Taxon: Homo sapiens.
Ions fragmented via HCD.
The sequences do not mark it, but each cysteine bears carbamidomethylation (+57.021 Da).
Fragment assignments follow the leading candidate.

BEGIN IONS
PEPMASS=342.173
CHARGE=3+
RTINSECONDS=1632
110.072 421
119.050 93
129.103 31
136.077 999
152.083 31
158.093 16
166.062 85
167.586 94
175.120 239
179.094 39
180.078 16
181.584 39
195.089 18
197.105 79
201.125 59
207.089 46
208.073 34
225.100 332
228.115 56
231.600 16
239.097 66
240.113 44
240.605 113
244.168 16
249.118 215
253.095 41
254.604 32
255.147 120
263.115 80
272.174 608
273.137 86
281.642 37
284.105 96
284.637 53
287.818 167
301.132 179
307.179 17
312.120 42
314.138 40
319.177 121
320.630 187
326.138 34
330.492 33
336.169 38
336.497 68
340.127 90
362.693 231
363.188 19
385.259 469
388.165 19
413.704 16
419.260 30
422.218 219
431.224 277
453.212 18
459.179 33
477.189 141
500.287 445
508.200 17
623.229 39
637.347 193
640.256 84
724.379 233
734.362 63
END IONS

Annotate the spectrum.
175.120 (y1), 272.174 (y2), 385.259 (y3), 500.287 (y4), 637.347 (y5), 319.177 (y5++), 724.379 (y6), 362.693 (y6++), 431.224 (y7++), 287.818 (y7+++), 301.132 (b2), 388.165 (b3), 263.115 (b4++), 640.256 (b5), 320.630 (b5++), 158.093 (y1-NH3), 255.147 (y2-NH3), 422.218 (y7-H2O++), 273.137 (a2), 336.169 (p-H2O+++), 336.497 (p-NH3+++), 197.105 (internal HS-CO), 207.089 (internal HS-H2O), 225.100 (internal HS), 253.095 (internal HD), 340.127 (internal SHD), 453.212 (internal SHDL), 477.189 (internal HSHD), 110.072 (imm. H), 136.077 (imm. Y)

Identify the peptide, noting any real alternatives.
YHSHDLPR
Confidence: very strong, 99%